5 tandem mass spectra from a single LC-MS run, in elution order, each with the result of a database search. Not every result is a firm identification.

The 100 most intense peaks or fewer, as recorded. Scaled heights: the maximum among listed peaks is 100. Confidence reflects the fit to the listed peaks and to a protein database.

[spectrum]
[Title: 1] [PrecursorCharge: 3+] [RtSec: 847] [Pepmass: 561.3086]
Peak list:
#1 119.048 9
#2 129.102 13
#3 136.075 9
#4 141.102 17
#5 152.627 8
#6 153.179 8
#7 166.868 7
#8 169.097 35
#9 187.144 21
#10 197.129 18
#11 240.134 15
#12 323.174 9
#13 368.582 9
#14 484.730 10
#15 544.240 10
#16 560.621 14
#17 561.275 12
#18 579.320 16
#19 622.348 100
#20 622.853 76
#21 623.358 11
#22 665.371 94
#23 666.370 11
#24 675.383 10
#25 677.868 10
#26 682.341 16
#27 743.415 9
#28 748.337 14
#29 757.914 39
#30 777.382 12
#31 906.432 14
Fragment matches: no assignments
Best candidate: no peptide assigned
Precursor neutral mass: 1680.904 Da

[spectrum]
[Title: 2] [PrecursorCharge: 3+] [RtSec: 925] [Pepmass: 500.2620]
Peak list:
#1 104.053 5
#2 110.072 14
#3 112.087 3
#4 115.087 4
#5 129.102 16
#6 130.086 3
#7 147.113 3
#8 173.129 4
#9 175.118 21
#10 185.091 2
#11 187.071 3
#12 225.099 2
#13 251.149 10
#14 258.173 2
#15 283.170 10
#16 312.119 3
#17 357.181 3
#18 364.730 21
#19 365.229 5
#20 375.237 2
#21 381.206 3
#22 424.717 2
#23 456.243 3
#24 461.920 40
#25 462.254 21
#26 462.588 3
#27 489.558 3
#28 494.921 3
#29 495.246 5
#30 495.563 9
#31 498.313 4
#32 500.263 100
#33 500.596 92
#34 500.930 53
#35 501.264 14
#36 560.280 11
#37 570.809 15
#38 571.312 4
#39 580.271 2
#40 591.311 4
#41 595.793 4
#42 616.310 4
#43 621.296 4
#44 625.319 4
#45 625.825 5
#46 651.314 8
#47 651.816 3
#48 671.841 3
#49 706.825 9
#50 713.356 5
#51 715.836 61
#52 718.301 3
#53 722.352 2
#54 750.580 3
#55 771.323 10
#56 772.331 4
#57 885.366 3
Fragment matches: y1 +R (175.118); y4^2 +AIR (258.173); y6^2 +NV (364.730); y10^2 (570.809); y12^3 +SR (461.920); b7 (771.323); b8 +N (885.366); y4-17 (498.313); precursor^3 (500.263); imm. R-17 (112.087); y6^2 M+1 (365.229); y12^3 M+1 (462.254); y12^3 M+2 (462.588); precursor^3 M+1 (500.596); precursor^3 M+2 (500.930); precursor^3 M+3 (501.264); y10^2 M+1 (571.312); b7 M+1 (772.331)
Best candidate: DSRPAEDNVAIRR (prob. 85%)
Modified residues: none
Precursor neutral mass: 1497.764 Da

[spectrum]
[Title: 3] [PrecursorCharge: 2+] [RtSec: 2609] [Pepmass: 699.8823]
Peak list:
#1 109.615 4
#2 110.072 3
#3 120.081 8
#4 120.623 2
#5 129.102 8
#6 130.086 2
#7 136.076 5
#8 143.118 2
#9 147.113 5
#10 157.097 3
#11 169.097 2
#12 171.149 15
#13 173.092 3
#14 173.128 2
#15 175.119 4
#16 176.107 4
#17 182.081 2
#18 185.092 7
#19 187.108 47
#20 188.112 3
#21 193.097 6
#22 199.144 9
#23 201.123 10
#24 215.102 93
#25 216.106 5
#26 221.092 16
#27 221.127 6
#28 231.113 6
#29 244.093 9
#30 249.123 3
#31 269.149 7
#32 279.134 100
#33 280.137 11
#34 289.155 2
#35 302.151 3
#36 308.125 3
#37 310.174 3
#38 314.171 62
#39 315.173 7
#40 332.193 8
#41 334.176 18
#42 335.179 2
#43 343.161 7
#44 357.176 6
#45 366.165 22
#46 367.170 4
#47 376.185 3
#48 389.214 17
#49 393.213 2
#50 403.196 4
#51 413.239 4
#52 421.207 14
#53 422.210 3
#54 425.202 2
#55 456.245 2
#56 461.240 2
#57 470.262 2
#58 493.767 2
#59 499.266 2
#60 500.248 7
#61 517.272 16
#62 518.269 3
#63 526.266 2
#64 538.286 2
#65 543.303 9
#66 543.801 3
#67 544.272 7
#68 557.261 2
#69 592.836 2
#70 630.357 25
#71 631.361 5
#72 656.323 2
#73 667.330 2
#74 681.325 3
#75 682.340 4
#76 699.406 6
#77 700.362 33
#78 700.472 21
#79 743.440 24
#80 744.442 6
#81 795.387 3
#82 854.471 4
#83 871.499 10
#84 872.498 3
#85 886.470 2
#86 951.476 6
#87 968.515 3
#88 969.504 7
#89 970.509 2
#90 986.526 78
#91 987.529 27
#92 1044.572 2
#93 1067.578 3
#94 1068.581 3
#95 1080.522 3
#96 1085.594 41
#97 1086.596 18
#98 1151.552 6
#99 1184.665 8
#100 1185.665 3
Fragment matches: no assignments
Best candidate: no confident match
Precursor neutral mass: 1397.750 Da

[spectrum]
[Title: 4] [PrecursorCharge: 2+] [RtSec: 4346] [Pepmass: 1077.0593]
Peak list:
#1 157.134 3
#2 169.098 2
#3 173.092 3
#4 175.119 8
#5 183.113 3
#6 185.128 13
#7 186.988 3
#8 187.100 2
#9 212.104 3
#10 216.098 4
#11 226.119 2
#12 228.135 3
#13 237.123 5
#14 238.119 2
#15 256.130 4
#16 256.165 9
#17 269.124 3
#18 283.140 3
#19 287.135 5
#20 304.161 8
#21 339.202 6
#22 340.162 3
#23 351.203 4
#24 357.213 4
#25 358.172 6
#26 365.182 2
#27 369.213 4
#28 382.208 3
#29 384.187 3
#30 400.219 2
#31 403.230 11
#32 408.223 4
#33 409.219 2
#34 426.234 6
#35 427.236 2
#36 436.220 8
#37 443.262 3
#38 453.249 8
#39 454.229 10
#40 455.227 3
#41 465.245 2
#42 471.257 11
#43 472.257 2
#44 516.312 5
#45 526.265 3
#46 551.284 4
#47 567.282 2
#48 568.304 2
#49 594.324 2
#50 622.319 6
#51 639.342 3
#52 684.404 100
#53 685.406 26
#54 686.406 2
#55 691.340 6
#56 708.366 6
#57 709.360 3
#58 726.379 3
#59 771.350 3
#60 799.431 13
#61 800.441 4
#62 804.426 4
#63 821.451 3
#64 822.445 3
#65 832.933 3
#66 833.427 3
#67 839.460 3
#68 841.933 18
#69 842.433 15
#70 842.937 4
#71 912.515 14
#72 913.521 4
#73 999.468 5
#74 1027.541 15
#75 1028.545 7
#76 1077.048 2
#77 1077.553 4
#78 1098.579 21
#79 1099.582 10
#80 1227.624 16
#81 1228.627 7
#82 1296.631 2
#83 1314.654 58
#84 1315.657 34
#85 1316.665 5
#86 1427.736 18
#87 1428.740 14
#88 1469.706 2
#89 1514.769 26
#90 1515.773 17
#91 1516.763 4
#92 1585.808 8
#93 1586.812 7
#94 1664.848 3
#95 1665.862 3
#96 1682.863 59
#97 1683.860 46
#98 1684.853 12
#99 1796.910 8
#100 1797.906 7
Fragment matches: no assignments
Best candidate: none found
Precursor neutral mass: 2152.104 Da

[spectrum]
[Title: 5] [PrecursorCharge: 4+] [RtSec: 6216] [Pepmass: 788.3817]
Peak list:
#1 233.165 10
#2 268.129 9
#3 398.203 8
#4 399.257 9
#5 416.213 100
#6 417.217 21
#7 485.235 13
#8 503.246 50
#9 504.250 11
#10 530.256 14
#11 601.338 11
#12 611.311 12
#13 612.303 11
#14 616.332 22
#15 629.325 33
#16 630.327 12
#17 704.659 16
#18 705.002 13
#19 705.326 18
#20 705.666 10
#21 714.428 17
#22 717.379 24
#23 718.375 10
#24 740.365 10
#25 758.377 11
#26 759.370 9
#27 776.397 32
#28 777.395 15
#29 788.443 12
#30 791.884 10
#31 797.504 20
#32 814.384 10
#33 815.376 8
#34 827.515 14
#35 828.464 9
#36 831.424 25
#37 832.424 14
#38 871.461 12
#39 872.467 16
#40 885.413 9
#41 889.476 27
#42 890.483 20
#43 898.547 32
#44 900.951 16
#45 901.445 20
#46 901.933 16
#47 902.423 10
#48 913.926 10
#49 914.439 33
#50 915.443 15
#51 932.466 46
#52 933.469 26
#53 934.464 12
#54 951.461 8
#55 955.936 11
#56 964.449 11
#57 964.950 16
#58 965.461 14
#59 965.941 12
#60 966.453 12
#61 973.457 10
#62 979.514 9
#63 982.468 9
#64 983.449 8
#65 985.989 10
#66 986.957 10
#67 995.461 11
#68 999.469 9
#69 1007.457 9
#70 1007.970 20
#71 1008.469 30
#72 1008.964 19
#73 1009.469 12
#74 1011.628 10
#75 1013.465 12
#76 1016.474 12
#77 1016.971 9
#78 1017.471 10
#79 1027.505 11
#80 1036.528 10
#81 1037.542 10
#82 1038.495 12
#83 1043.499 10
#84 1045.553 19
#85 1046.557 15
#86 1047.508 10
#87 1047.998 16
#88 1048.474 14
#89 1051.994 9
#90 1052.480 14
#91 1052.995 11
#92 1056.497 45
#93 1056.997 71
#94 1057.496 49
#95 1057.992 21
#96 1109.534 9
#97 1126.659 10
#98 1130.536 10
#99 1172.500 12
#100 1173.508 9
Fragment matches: no assignments
Best candidate: not identified
Precursor neutral mass: 3149.498 Da

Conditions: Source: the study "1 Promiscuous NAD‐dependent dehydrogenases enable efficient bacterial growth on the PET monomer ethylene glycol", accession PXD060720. Material from Paracoccus denitrificans SD1 was analysed. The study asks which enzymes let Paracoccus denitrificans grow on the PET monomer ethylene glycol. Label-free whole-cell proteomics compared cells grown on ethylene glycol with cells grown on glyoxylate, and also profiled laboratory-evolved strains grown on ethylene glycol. Sample conditions: material: cells. enzyme=trypsin. Spectra from Orbitrap Exploris 480, fragmentation method HCD.